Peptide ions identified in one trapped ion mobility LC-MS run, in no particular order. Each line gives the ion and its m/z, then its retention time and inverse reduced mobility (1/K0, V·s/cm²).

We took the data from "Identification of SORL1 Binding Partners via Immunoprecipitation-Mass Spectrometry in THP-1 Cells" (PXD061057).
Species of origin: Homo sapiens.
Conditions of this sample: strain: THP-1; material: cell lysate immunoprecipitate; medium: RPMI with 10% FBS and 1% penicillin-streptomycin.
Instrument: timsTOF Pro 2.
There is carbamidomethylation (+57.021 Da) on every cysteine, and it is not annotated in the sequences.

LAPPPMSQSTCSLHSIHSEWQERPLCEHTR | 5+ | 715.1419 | 39.1 min | 0.928
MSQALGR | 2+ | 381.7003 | 12.8 min | 0.728
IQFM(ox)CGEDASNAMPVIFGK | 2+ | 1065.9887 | 57.6 min | 1.173
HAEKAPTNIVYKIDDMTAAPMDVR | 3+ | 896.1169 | 46.4 min | 0.957
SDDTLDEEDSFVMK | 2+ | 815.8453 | 45.4 min | 1.017
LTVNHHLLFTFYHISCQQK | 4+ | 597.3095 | 45.8 min | 0.870
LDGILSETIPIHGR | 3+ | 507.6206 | 47.6 min | 0.803
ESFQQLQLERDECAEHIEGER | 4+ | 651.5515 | 38.0 min | 0.868
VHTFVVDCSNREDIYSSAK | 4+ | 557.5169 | 32.8 min | 0.811
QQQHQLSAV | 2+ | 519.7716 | 15.9 min | 0.834
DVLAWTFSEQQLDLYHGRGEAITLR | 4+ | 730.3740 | 63.1 min | 0.958
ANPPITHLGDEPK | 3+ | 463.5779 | 25.5 min | 0.789
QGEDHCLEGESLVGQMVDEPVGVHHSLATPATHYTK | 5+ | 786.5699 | 46.0 min | 0.951
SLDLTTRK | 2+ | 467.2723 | 16.0 min | 0.808
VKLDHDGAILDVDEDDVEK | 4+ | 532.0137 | 40.0 min | 0.794
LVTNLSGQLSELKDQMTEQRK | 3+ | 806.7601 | 49.1 min | 0.985
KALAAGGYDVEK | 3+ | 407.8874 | 20.1 min | 0.740
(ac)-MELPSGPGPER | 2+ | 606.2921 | 45.4 min | 0.861
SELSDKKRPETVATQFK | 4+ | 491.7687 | 21.6 min | 0.793
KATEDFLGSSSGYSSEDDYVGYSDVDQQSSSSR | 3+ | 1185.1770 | 46.3 min | 1.042
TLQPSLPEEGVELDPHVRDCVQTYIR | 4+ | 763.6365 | 54.7 min | 0.962
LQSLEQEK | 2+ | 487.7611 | 16.5 min | 0.808
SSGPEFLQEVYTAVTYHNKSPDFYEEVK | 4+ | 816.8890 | 64.5 min | 0.969
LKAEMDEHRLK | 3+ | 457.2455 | 14.6 min | 0.738
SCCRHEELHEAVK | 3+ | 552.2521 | 10.0 min | 0.794
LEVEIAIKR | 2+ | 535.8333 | 34.0 min | 0.872
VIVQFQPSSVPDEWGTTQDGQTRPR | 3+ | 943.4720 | 49.9 min | 0.985
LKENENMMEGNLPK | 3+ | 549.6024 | 29.7 min | 0.778
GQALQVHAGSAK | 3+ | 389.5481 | 12.9 min | 0.735
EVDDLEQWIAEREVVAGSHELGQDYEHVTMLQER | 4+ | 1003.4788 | 63.7 min | 1.081
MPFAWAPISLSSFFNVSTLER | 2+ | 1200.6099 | 70.5 min | 1.261
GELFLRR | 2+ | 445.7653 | 23.0 min | 0.800
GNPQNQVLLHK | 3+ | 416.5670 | 18.5 min | 0.688
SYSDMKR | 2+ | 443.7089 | 3.2 min | 0.775
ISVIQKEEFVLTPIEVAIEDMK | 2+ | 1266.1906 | 67.6 min | 1.350
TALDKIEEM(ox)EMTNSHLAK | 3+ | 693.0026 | 41.2 min | 0.927
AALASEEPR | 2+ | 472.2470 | 16.6 min | 0.794
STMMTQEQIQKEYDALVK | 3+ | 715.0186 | 51.1 min | 0.873
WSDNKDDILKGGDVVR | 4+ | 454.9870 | 34.1 min | 0.797
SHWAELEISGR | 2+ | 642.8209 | 33.8 min | 0.914
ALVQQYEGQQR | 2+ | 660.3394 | 22.9 min | 0.913
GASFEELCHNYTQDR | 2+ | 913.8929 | 34.1 min | 1.092